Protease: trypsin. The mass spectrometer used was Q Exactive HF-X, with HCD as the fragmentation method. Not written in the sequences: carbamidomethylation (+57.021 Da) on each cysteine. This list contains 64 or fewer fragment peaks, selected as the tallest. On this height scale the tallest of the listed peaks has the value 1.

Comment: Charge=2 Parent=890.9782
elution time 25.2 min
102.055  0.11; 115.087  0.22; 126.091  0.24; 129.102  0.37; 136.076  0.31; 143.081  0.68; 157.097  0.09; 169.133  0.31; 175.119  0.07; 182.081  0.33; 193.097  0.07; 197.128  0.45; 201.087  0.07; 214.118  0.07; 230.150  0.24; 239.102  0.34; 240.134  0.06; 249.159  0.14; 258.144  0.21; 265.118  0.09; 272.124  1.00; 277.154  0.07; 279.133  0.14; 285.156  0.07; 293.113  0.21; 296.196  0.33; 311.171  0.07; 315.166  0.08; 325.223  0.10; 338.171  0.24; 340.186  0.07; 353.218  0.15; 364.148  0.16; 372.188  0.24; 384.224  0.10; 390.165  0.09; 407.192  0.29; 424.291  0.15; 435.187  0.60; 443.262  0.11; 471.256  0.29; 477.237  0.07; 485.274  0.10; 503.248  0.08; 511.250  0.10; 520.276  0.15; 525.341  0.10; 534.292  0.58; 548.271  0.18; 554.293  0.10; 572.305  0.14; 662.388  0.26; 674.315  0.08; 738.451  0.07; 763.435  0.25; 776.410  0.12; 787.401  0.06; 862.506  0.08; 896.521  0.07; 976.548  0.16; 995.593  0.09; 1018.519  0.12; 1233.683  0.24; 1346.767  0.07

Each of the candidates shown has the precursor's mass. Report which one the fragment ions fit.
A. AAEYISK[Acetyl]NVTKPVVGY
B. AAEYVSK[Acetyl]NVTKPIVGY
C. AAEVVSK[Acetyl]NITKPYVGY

A
Matches among the b and y ions: 15 for A, 7 for B and 5 for C.

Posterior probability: 99%
Annotated peaks: 102.055 = immonium E | 115.087 = a2 | 126.091 = immonium K(ac)-NH3 | 129.102 = int. VG-CO | 136.076 = immonium Y | 143.081 = b2 | 157.097 = int. VG | 169.133 = int. PV-CO | 182.081 = y1 | 197.128 = int. PV | 201.087 = int. AE | 214.118 = int. NV | 230.150 = int. TK | 239.102 = y2 | 240.134 = int. SK[Acetyl]-H2O | 249.159 = int. YI-CO | 258.144 = int. SK[Acetyl] | 265.118 = int. EY-CO | 272.124 = b3 | 277.154 = int. YI | 285.156 = int. K[Acetyl]N | 293.113 = int. EY | 296.196 = int. PVV | 315.166 = int. NVT | 325.223 = int. KPV | 338.171 = y3 | 353.218 = int. PVVG | 364.148 = int. AEY | 372.188 = int. SK[Acetyl]N | 384.224 = int. K[Acetyl]NV | 407.192 = a4 | 424.291 = int. KPVV | 435.187 = b4 | 443.262 = int. NVTK | 471.256 = int. SK[Acetyl]NV | 477.237 = int. AEYI | 485.274 = int. ISK[Acetyl]N | 520.276 = a5 | 534.292 = y5 | 548.271 = b5 | 662.388 = y6 | 763.435 = y7 | 787.401 = b7-H2O | 862.506 = y8 | 976.548 = y9 | 1018.519 = b9 | 1233.683 = y11 | 1346.767 = y12